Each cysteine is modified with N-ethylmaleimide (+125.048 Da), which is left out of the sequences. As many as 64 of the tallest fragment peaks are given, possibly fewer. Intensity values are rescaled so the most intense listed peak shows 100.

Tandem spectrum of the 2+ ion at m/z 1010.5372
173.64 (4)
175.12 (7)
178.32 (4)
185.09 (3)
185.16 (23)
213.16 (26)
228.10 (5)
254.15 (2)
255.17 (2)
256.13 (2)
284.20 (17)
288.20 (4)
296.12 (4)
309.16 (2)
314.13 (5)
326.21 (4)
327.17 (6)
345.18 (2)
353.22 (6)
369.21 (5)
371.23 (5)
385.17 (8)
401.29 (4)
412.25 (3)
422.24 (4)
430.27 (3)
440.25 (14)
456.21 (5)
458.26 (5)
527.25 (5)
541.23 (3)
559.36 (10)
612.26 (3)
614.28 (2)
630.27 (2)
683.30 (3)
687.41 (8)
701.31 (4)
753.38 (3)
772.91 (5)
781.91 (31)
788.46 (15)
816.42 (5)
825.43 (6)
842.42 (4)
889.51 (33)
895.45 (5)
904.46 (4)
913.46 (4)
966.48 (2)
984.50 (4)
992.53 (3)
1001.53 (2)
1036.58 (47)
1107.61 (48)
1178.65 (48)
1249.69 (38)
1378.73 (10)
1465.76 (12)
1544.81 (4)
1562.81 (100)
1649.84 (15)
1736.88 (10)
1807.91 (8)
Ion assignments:
- 175.12: y1
- 185.09: SP internal
- 185.16: a2
- 213.16: b2
- 284.20: b3
- 288.20: y2
- 296.12: PSE-H2O internal
- 314.13: PSE internal
- 353.22: b4-H2O
- 371.23: b4
- 385.17: PSEA internal
- 401.29: y3
- 430.27: a5
- 440.25: b5-H2O
- 456.21: PSEAA internal
- 458.26: b5
- 527.25: PSEAAA internal
- 559.36: y5
- 687.41: y6
- 753.38: b8-H2O
- 772.91: y15-H2O++
- 781.91: y15++
- 788.46: y7
- 816.42: y16-H2O++
- 825.43: y16++
- 842.42: b9
- 889.51: y8
- 895.45: b10-H2O
- 904.46: y18++
- 913.46: b10
- 966.48: b11-H2O
- 984.50: b11
- 1001.53: precursor-H2O++
- 1036.58: y9
- 1107.61: y10
- 1178.65: y11
- 1249.69: y12
- 1378.73: y13
- 1465.76: y14
- 1544.81: y15-H2O
- 1562.81: y15
- 1649.84: y16
- 1736.88: y17
- 1807.91: y18
Proposed peptide: VIASSPSEAAAFTTQGTLLR, low, 50%; VLASSPSEAAAFTTQGTLLR, low, 50%
Observed mass: 2019.060 Da

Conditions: Species in the dataset: Yarrowia lipolytica and Rhodotorula toruloides. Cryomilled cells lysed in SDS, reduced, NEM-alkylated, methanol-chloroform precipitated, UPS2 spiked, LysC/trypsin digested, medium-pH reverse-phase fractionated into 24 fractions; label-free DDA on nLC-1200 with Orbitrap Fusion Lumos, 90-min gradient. Conditions of this sample: strain: IFO0880; material: cells; method: label-free data-dependent acquisition, Orbitrap Fusion Lumos. Cleavage enzyme: trypsin. MS2 fragmentation method: HCD.